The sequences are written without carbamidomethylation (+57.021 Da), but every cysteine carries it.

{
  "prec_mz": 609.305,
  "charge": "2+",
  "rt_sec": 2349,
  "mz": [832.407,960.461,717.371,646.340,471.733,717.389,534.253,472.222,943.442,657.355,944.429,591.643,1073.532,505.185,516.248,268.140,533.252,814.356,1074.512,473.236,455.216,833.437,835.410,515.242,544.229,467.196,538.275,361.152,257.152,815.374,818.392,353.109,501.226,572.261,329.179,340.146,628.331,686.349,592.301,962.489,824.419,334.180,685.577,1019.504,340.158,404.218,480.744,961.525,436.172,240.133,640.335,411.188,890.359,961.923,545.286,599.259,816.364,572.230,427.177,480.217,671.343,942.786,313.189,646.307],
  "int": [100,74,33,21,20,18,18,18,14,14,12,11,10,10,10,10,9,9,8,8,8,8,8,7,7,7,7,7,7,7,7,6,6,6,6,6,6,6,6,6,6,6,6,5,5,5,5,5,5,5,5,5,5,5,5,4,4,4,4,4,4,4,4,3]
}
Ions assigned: 240.133 is b3-H2O; 329.179 is int(SIQ); 404.218 is y4; 471.733 is y9-H2O²⁺; 472.222 is y9-NH3²⁺; 473.236 is a5; 480.744 is y9²⁺; 501.226 is b5; 515.242 is y5-H2O; 533.252 is y5; 572.261 is b6; 628.331 is y6-H2O; 646.340 is y6; 717.371 is y7; 815.374 is y8-NH3; 832.407 is y8; 943.442 is y9-NH3; 960.461 is y9; 1073.532 is y10
Peptide: GSIQDAIEAGEK (99%)
Modified residues: none | Calculated mass: 1216.5935 Da | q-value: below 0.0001 | Source protein: ATP synthase subunit beta (atpD, A5FLS1) | Observed mass: 1216.595 Da | Residues whose order the peaks leave open: G1-S2, A9-K12

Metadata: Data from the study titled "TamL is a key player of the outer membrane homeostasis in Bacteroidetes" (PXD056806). The analysed material came from Flavobacterium johnsoniae. Sample conditions: medium: CYE medium. Cleaved with trypsin. Acquisition instrument: timsTOF Pro.